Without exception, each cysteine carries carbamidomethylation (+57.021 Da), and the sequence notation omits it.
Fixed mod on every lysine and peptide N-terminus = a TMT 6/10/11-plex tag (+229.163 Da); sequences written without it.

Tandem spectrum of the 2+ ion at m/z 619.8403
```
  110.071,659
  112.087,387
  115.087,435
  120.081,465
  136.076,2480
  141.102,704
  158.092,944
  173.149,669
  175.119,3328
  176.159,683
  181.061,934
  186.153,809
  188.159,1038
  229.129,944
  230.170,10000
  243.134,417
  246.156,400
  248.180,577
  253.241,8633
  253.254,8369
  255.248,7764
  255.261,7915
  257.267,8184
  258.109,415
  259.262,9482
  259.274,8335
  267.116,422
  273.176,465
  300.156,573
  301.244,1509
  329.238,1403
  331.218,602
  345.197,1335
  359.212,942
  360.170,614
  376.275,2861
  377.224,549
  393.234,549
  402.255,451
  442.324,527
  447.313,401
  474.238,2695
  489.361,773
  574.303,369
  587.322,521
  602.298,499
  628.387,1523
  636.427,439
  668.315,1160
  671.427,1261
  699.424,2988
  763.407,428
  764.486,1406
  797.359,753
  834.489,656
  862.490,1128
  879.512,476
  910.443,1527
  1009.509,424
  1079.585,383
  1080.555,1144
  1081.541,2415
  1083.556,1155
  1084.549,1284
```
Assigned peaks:
175.119: y1
246.156: y2
668.315: y6
797.359: y7
910.443: y8
329.238: b1
442.324: b2
628.387: b4
699.424: b5
862.490: b6
158.092: y1-NH3
229.129: y2-NH3
360.170: y3-NH3
301.244: a1
671.427: a5
834.489: a6
112.087: immonium R-NH3
136.076: immonium Y
230.170: cleaved tag
Best hit: VIEGAYMAR (high)
Share of listed intensity explained: 27% | Backbone bonds with an ion: 8 of 8 | From protein: Dihydrolipoamide acetyltransferase component of pyruvate dehydrogenase complex (MGAL_10B015372, A0A8B6H9P5) | Protein positions: 468-476 | Taxon: Mytilus galloprovincialis | Neutral mass: 1237.666 Da | Stretches of unproven order: none

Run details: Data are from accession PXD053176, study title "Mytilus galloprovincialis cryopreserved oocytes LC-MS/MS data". Species of origin: Mytilus galloprovincialis. Proteolysis: trypsin. Recorded on LTQ Orbitrap Elite.